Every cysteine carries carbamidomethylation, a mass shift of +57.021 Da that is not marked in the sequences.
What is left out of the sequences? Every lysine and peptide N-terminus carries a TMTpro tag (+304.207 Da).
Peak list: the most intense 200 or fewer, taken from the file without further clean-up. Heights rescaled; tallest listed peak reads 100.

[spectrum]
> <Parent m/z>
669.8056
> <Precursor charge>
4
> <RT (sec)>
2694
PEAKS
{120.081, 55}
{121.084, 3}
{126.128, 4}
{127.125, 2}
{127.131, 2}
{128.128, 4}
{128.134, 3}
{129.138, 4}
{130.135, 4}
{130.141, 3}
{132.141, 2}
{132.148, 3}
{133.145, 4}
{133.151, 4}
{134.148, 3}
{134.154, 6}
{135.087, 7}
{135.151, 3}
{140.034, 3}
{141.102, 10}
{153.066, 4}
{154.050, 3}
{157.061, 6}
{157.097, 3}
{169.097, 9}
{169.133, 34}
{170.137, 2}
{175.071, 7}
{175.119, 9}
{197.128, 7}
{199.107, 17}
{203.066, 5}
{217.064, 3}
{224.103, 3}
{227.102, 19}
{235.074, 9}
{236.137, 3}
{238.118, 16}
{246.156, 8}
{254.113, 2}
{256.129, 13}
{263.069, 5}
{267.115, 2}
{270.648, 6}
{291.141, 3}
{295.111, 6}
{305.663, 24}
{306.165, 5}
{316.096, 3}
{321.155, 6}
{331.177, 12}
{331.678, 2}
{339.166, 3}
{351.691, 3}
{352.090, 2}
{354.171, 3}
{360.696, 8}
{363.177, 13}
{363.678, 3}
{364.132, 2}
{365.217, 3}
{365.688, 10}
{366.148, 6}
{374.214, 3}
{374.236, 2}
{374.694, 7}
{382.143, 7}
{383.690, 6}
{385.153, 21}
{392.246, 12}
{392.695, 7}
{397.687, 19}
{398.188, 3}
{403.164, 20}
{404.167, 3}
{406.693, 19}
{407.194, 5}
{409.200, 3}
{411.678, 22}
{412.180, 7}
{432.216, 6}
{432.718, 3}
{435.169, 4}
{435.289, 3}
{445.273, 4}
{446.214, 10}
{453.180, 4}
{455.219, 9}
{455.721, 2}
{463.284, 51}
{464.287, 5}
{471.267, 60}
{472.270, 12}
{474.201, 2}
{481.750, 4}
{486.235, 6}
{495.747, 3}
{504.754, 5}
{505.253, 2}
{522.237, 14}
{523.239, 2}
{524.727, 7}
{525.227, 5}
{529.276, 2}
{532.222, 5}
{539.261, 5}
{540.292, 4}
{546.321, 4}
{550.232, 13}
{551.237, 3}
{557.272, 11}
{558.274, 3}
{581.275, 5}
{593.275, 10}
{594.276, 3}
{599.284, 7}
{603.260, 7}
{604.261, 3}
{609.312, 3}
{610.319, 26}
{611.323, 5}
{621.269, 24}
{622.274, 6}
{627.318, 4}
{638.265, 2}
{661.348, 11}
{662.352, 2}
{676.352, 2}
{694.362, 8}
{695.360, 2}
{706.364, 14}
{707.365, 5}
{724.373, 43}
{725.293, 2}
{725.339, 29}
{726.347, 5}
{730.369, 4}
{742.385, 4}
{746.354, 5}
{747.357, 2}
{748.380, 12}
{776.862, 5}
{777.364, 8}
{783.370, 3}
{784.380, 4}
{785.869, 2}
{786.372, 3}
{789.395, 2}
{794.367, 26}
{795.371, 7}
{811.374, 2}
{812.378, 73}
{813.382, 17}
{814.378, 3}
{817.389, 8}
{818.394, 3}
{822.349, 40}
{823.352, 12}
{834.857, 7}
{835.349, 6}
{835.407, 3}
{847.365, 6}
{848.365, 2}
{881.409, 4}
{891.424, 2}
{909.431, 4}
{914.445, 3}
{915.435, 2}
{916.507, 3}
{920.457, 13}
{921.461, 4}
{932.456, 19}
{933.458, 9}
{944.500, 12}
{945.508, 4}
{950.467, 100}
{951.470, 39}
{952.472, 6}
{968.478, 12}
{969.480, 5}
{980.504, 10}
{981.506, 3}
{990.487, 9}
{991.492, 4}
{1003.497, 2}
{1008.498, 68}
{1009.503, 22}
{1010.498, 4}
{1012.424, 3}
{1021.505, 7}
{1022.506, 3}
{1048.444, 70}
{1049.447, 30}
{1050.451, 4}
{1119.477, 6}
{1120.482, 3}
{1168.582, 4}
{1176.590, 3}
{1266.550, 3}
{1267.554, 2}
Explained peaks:
- 175.12: y1 +R
- 246.16: y2 +A
- 374.21: y4 +GA
- 471.27: y5 +P
- 236.14: y5++
- 638.27: y6 +S[+79.9663]
- 725.29: y7 +S
- 822.35: y8 +P
- 411.68: y8++
- 1048.44: y10 +PE
- 524.73: y10++
- 1119.48: y11 +A
- 1266.55: y12 +F
- 834.86: y16++
- 392.25: b1 +S
- 463.28: b2 +A
- 610.32: b3 +M[+15.9949]
- 725.34: b4 +D
- 812.38: b5 +S
- 909.43: b6 +P
- 1008.50: b7 +V
- 1176.59: b9 +PA
- 540.29: y6-H3PO4
- 270.65: y6-H3PO4++
- 627.32: y7-H3PO4
- 724.37: y8-H3PO4
- 403.16: y8-NH3++
- 950.47: y10-H3PO4
- 1021.51: y11-H3PO4
- 1168.58: y12-H3PO4
- 785.87: y16-H3PO4++
- 835.41: y17-H3PO4++
- 445.27: b2-H2O
- 546.32: b3-CH4SO
- 661.35: b4-CH4SO
- 748.38: b5-CH4SO
- 794.37: b5-H2O
- 891.42: b6-H2O
- 944.50: b7-CH4SO
- 990.49: b7-H2O
- 435.29: a2
- 784.38: a5
- 980.50: a7
- 141.10: int. PA-CO
- 169.10: int. PA
- 169.13: int. PV-CO
- 175.07: int. DS-CO
- 197.13: int. PV
- 199.11: int. PE-CO
- 203.07: int. DS
- 217.06: int. SM[+15.9949]-H2O
- 227.10: int. PE
- 235.07: int. SM[+15.9949]
- 238.12: int. PAS-H2O
- 256.13: int. PAS
- 263.07: int. M[+15.9949]D
- 267.12: int. M[+15.9949]F-CO
- 295.11: int. M[+15.9949]F
- 352.09: int. PSS[+79.9663]
- 364.13: int. SM[+15.9949]F-H2O
- 365.22: int. PVPA
- 366.15: int. M[+15.9949]FA
- 382.14: int. SM[+15.9949]F
- 453.18: int. ASM[+15.9949]F
- 550.23: int. PASM[+15.9949]F
- 599.28: int. PVPASM[+15.9949]
- 621.27: int. PASM[+15.9949]FA
- 120.08: imm(F)
- 126.13: reporter ion
- 127.13: reporter ion
- 127.13: reporter ion
- 128.13: reporter ion
- 128.13: reporter ion
- 129.14: reporter ion
- 130.14: reporter ion
- 130.14: reporter ion
- 132.14: reporter ion
- 132.15: reporter ion
- 133.15: reporter ion
- 133.15: reporter ion
- 134.15: reporter ion
- 134.15: reporter ion
- 135.15: reporter ion
- 121.08: imm(F) M+1
- 170.14: int. PV-CO M+1
- 412.18: y8++ M+1
- 464.29: b2 M+1
- 472.27: y5 M+1
- 525.23: y10++ M+1
- 551.24: int. PASM[+15.9949]F M+1
- 611.32: b3 M+1
- 622.27: int. PASM[+15.9949]FA M+1
- 662.35: b4-CH4SO M+1
- 726.35: b4 M+1
- 786.37: y16-H3PO4++ M+1
- 795.37: b5-H2O M+1
- 813.38: b5 M+1
- 814.38: b5 M+2
- 823.35: y8 M+1
- 945.51: b7-CH4SO M+1
- 951.47: y10-H3PO4 M+1
- 952.47: y10-H3PO4 M+2
- 981.51: a7 M+1
- 991.49: b7-H2O M+1
- 1009.50: b7 M+1
- 1010.50: b7 M+2
- 1022.51: y11-H3PO4 M+1
- 1049.45: y10 M+1
- 1050.45: y10 M+2
- 1120.48: y11 M+1
- 1267.55: y12 M+1
Call: SAM[+15.9949]DSPVPASM[+15.9949]FAPEPSS[+79.9663]PGAAR
Match probability: 0.98
PTMs: oxidation on M3, oxidation on M11 and phosphorylation on S18; Chemical formula: C104[13C]7H176N27[15N]2O41PS2; Monoisotopic mass: 2675.1933 Da; Error: -0.0 ppm; Backbone bonds with an ion: 18 of 22; Protein match: GTP-binding protein 1 (GTPBP1, O00178); Location: 8-30; Protein's organism: Homo sapiens; Residues whose order the peaks leave open: P8-A9, S10-M11, P14-E15, G20-A21

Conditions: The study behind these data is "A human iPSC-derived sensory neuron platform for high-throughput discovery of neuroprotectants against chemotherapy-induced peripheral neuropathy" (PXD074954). This one is from Homo sapiens. Experimental condition: run type: fraction series; extract: Fe-NTA phosphopeptide enrichment; fraction: 22. Proteolysis: trypsin. MS2 spectra: HCD, acquired on Orbitrap Ascend.